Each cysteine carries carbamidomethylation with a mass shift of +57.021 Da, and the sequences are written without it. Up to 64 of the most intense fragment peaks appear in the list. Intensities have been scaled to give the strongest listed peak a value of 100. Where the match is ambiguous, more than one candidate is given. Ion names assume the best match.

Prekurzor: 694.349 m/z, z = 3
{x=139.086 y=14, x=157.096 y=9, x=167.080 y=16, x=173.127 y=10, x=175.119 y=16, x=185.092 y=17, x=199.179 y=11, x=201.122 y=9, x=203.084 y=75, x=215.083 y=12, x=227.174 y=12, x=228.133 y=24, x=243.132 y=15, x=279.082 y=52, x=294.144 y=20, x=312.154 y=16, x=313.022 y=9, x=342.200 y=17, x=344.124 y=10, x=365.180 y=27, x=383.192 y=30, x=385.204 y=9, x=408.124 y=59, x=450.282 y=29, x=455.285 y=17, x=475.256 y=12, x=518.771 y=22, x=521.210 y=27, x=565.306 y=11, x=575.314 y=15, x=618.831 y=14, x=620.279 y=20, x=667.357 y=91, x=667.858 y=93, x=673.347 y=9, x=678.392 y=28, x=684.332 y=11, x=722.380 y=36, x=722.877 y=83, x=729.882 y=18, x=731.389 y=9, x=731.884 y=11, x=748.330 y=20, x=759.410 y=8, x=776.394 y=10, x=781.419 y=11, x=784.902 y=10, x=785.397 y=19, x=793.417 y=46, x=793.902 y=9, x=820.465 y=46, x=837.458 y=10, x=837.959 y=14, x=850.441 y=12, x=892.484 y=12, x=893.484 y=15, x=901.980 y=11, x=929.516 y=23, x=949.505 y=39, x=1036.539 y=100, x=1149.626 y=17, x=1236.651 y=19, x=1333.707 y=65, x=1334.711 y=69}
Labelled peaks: 157.096 = internal GV | 167.080 = internal PS-H2O | 173.127 = internal SI-CO | 175.119 = y1 | 185.092 = internal PS | 201.122 = internal SI | 215.083 = b2-CH4SO | 228.133 = internal VQ | 243.132 = internal EL | 279.082 = b2 | 342.200 = internal ELV | 344.124 = b3-CH4SO | 385.204 = internal PSIS | 408.124 = b3 | 450.282 = y3 | 475.256 = y8++ | 518.771 = y9++ | 521.210 = b4 | 565.306 = y4 | 575.314 = y10++ | 618.831 = y11++ | 620.279 = b5 | 667.357 = y12++ | 667.858 = y12++ iso1 | 678.392 = y5 | 684.332 = b6-CH4SO | 722.380 = y13-H2O++ | 722.877 = y13-NH3++ | 731.389 = y13++ | 731.884 = y13++ iso1 | 748.330 = b6 | 776.394 = y6-NH3 | 793.417 = y6 | 837.458 = y15++ | 837.959 = y15++ iso1 | 892.484 = y7 | 901.980 = y16++ | 949.505 = y8 | 1036.539 = y9 | 1149.626 = y10 | 1236.651 = y11 | 1333.707 = y12 | 1334.711 = y12 iso1
Peptide candidates:
  M[+15.9949]MELVQPSISGVDLDKFR (65%)
  MM[+15.9949]ELVQPSISGVDLDKFR (30%)
From protein: Secretagogin (SCGN, O76038)
Location: 229-246
Species: Homo sapiens

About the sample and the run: The analysed material came from Homo sapiens. Method used for fragmentation: HCD.